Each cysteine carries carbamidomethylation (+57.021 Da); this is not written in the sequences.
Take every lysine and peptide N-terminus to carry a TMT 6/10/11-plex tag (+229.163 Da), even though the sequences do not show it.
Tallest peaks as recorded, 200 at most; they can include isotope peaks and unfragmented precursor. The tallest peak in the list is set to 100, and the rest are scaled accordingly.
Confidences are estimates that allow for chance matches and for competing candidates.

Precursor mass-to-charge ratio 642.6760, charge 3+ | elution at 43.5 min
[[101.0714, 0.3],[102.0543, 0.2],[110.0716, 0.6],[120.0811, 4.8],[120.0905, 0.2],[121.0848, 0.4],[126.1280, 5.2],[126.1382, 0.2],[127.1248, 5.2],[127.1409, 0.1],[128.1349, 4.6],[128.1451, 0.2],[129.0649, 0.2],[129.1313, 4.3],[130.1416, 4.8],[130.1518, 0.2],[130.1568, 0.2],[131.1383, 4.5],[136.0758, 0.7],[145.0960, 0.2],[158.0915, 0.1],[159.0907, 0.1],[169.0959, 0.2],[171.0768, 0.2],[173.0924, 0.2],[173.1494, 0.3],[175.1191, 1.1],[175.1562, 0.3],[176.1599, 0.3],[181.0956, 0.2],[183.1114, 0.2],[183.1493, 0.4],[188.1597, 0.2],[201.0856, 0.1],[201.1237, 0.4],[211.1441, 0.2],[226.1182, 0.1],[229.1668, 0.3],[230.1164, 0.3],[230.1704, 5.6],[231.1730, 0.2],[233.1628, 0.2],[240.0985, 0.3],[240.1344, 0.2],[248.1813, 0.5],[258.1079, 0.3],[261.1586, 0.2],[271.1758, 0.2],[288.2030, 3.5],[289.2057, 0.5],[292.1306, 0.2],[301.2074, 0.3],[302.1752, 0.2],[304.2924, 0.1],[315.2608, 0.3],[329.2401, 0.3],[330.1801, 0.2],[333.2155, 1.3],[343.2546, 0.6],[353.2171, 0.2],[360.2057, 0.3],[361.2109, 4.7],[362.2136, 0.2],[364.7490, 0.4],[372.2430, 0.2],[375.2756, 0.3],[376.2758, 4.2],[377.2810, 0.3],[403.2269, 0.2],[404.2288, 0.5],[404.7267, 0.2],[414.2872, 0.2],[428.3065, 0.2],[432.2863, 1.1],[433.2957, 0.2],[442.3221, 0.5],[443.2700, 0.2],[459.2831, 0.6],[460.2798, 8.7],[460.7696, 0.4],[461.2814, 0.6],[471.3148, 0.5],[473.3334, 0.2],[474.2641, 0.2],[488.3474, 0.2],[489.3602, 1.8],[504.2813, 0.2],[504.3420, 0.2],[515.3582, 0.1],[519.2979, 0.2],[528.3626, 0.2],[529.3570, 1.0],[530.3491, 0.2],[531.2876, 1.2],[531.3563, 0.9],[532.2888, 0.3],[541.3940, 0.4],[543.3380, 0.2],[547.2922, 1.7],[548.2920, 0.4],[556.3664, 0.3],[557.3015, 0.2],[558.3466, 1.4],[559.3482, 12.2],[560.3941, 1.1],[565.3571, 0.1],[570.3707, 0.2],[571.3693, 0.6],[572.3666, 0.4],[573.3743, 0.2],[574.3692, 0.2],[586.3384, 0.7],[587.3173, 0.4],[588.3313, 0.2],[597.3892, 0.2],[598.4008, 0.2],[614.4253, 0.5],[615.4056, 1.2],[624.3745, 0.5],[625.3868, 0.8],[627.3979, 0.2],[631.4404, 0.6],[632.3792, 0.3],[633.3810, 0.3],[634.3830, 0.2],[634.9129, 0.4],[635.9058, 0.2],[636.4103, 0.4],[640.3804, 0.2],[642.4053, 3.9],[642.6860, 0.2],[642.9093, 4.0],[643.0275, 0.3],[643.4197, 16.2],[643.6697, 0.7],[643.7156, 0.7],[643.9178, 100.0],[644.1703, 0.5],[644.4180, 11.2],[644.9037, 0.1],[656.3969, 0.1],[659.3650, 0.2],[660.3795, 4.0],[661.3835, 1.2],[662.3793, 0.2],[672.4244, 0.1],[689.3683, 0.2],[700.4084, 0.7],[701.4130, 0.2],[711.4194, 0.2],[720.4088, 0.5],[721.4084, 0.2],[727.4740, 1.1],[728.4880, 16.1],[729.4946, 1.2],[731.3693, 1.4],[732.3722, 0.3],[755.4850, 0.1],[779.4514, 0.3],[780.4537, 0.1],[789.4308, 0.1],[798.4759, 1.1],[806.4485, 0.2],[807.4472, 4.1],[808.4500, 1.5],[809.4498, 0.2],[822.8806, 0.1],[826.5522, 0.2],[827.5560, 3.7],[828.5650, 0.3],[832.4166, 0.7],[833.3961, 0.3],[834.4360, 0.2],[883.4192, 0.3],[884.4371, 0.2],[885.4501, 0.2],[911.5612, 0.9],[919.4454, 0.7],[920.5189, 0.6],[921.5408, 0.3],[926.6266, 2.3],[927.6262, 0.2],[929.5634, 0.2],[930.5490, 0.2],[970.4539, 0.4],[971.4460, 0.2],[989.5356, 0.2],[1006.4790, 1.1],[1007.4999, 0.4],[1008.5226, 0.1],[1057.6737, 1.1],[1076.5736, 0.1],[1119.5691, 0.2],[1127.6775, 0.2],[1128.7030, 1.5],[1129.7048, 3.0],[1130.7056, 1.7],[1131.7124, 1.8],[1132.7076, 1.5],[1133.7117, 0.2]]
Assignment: TSEIFLSSTAEGADLR [secure, 99%]
Modifications: only the fixed ones | Molecular formula: C80[13C]4H137N20[15N]O30 | Calculated mass: 1924.9945 Da | Error: +6.1 ppm | Intensity explained: 21% | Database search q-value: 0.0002 | Residues whose order the peaks leave open: T1-E3, A10-E11
Peak labels: whole tag (230.1704) | reporter (127.1248) | reporter (126.1280) | reporter (130.1416) | F immonium (120.0811) | reporter (128.1349) | reporter (131.1383) | reporter (129.1313) | b5 (807.4472) | b4 (660.3795) | y2 (288.2030) | b3 (547.2922) | b5 isotope (808.4500) | y7 (731.3693) | y5 (531.2876) | b4 isotope (661.3835) | y1 (175.1191) | y10 (1006.4790) | y8 (832.4166) | y9 (919.4454) | b6 (920.5189) | y2 isotope (289.2057) | b3 isotope (548.2920) | F immonium isotope (121.0848) | y7 isotope (732.3722) | a5 (779.4514) | y5 isotope (532.2888) | a4 (632.3792) | int AEG (258.1079) | int AEG-18 (240.0985) | y3 (403.2269) | b5 2nd isotope (809.4498) | whole tag isotope (231.1730) | E immonium (102.0543) | y4 (474.2641) | y2-17 (271.1758) | a3 (519.2979) | y11 (1119.5691) | y1-17 (158.0915) | b8-18 (1076.5736) | b5-18 (789.4308) | a5 isotope (780.4537)

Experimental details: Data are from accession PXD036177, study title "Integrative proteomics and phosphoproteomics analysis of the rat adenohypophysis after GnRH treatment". Species of origin: Rattus norvegicus. Enzyme: trypsin. Run on Q Exactive HF, fragmented with HCD.